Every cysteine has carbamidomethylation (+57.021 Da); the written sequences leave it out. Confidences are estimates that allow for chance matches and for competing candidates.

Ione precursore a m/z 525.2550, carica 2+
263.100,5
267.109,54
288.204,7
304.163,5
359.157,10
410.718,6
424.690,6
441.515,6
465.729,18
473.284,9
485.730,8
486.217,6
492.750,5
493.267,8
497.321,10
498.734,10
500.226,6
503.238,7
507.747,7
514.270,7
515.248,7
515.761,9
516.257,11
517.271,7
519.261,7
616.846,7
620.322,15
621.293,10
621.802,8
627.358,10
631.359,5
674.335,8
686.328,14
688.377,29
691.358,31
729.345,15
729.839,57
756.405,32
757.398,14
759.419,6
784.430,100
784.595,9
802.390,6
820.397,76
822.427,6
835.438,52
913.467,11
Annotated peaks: 288.20 = y2, 359.16 = b3, 465.73 = y8-H2O 2+, 473.28 = y4, 516.26 = p-H2O 2+, 620.32 = y5, 627.36 = y6-CH4SO, 674.34 = y6-NH3, 691.36 = y6, 756.41 = y7-CH4SO, 802.39 = y7-H2O, 820.40 = y7
Assignment: TQEAM(ox)NAIR
Posterior probability: 99%
Lower-ranked matches: -
Explained intensity: 31% | Bonds covered: 5 of 8 | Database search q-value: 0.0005 | Species: Myxococcus xanthus | Observed mass: 1048.495 Da | Residues whose order the peaks leave open: T1-Q2, N6-A7, I8-R9

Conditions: Species: Myxococcus xanthus DK 1622. The sample: strain: DK1622 background; material: cells. The peptides come from proteins digested with trypsin. Instrument: Orbitrap Exploris 480 (fragmentation by HCD).